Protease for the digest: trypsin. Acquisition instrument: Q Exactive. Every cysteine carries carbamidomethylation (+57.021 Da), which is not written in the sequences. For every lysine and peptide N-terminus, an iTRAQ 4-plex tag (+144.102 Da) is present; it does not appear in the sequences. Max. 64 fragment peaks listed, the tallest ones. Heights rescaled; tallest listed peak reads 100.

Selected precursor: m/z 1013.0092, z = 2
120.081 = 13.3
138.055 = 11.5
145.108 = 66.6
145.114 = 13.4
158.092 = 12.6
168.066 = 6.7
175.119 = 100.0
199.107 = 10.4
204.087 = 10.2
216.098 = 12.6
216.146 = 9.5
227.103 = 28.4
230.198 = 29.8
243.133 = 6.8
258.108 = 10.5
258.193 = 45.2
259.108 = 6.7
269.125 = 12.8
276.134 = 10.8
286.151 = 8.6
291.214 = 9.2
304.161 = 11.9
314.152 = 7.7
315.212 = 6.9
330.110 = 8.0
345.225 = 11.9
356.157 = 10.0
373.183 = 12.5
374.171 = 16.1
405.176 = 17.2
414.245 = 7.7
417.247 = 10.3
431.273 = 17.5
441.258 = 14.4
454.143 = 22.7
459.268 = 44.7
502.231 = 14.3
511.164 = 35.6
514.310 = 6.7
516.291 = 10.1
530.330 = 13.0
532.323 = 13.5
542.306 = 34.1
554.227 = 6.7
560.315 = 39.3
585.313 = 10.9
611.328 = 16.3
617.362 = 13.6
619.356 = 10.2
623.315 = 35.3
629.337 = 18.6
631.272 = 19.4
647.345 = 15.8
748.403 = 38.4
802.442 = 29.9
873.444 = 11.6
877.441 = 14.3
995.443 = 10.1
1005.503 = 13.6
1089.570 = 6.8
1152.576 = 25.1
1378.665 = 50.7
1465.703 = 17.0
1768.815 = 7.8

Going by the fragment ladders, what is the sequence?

The precursor is at m/z 1013.0092, its charge is 2+, and its neutral mass is 2024.004 Da.

y ions: C-terminus first, starting mass water plus a proton (19.018):
y1 175.119: +156.101 = R
y2 304.161: +129.042 = E
y3 417.247: +113.086 = L/I
y4 530.330: +113.083 = L/I
y5 617.362: +87.032 = S
y6 748.403: +131.041 = M
y7 877.441: +129.038 = E
y8 1005.503: +128.062 = Q
y9 1152.576: +147.073 = F
y11 1378.665: +226.089 = a gap consistent with E + P
y12 1465.703: +87.038 = S
From the last y ion up to MH+: 559.31 = an unresolved gap

Series: b; read from: N-terminus; start: a proton (1.007):
b1 258.193: +257.186 = L/I with the terminal +144.10
b2 345.225: +87.032 = S
b3 459.268: +114.043 = N
b4 560.315: +101.047 = T
b5 647.345: +87.030 = S
b7 873.444: +226.099 = a gap consistent with E + P

Partial sequence: LSNTS<gap 226.099>FQEMSLLER. Each L may be isoleucine.

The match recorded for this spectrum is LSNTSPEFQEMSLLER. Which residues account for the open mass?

PE accounts for the 226.099 gap (calc. 226.095).
Whole peptide: calculated 2024.001 Da, measured 2024.004.

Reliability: 0.99
Matched peaks: immonium F (120.08); cleaved tag (145.11); y1-NH3+ (158.09); y1+ (175.12); internal PE-CO (199.11); internal NT (216.10); internal PE (227.10); a1+ (230.20); internal LE (243.13); internal QE (258.11); b1+ (258.19); internal FQ (276.13); y2-H2O+ (286.15); y2+ (304.16); b2+ (345.23); internal PEF (374.17); internal EFQ (405.18); y3+ (417.25); a3+ (431.27); b3-H2O+ (441.26); b3+ (459.27); internal PEFQ (502.23); y4+ (530.33); a4+ (532.32); b4-H2O+ (542.31); b4+ (560.32); y5+ (617.36); a5+ (619.36); b5-H2O+ (629.34); internal PEFQE (631.27); b5+ (647.35); y6+ (748.40); b7+ (873.44); y7+ (877.44); y8+ (1005.50); y9+ (1152.58); y11+ (1378.67); y12+ (1465.70)